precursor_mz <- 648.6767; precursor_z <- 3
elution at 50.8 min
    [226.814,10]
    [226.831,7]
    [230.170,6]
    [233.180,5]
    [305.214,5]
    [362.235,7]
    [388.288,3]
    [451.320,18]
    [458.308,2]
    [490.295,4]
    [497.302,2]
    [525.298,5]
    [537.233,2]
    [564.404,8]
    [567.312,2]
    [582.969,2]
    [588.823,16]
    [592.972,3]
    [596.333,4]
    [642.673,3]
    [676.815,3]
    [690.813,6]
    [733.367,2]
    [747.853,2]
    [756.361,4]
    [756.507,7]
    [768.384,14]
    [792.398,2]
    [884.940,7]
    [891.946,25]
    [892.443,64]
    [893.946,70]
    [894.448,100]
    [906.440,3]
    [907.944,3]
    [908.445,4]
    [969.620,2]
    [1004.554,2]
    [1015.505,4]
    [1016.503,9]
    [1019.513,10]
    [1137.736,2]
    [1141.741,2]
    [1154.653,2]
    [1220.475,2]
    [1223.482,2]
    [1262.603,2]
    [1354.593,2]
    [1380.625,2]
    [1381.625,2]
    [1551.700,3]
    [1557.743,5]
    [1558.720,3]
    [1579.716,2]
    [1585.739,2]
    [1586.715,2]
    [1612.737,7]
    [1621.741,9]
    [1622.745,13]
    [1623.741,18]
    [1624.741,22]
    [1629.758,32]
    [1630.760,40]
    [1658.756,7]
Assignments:
305.21  tag ion
362.24  b1
451.32  y1
497.30  a2
525.30  b2
564.40  y2
588.82  y8++
596.33  b3
642.67  parent-H2O+++
768.38  b5
1004.55  y6
1380.63  b11
1381.63  b11 13C
Possible peptides:
* [TMTpro]-GYAGDTATTSEIK[TMTpro] plus a sodium ion in place of a proton (+21.982 Da), site not determined: 0.40
* other: 0.60
Precursor neutral mass: 1943.008 Da

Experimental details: The digestion used trypsin. What were the spectra measured on? Orbitrap Fusion Lumos.